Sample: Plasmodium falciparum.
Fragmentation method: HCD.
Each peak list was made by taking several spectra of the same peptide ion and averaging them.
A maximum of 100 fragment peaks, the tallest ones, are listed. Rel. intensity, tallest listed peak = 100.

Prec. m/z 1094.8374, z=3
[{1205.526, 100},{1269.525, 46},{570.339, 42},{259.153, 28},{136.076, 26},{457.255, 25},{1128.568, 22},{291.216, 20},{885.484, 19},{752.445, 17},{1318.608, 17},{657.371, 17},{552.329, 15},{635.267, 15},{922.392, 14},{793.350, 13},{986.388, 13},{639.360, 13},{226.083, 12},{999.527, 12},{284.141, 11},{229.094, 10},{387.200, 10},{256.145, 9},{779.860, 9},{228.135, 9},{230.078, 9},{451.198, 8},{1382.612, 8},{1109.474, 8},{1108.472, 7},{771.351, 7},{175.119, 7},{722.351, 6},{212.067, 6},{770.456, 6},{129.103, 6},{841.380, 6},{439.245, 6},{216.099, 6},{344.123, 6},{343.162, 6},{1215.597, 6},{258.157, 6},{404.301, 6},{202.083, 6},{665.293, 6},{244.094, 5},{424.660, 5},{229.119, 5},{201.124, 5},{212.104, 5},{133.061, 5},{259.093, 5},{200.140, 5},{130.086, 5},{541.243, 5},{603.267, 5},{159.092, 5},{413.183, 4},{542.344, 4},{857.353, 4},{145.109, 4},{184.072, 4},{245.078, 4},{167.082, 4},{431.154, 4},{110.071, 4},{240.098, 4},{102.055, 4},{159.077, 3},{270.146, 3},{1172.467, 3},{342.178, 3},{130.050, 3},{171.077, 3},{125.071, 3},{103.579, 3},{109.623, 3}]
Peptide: [iTRAQ4plex]-NPTLSLDNESNNDASALLPWEQYDEM[Oxidation]R - 99%
Mods: an iTRAQ 4-plex tag on the N-terminus and oxidation on M26 | Molecular formula: C136[13C]3H212N37[15N]O52S | Theoretical neutral mass: 3281.4905 Da | Backbone bonds with an ion: 16 of 26 | Residues the ladder does not order: P2-T3, N11-L17, Q22-D24, E25-M26
Ion assignments: 102.055: E immonium, 136.076: Y immonium, 145.109: intact tag, 159.077: int. AS, 159.092: W immonium, 175.119: y1, 184.072: int. SN-H2O, 201.124: int. LS, 202.083: int. SN, 216.099: int. NE-CO, 226.083: int. NE-H2O, 229.094: int. NN, 229.119: int. LD, 230.078: int. DN, 244.094: int. NE, 245.078: int. DE, 256.145: int. PW-CO, 258.157: y2-CH4SO, 259.153: b1, 284.141: int. PW, 343.162: int. LDN, 344.123: int. NND, 387.200: y3-CH4SO, 413.183: int. PWE, 431.154: int. SNND, 439.245: b3-H2O, 451.198: y3, 457.255: b3, 541.243: int. PWEQ, 542.344: a4, 552.329: b4-H2O, 570.339: b4, 603.267: y9-CH4SO++, 635.267: y9++, 639.360: b5-H2O, 657.371: b5, 665.293: y5-CH4SO, 752.445: b6-H2O, 770.456: b6, 793.350: y6-CH4SO, 857.353: y6, 885.484: b7, 922.392: y7-CH4SO, 986.388: y7, 999.527: b8, 1108.472: y8-CH4SO, 1109.474: y8-CH4SO isotope, 1128.568: b9, 1172.467: y8, 1205.526: y9-CH4SO, 1215.597: b10, 1269.525: y9, 1318.608: y10-CH4SO, 1382.612: y10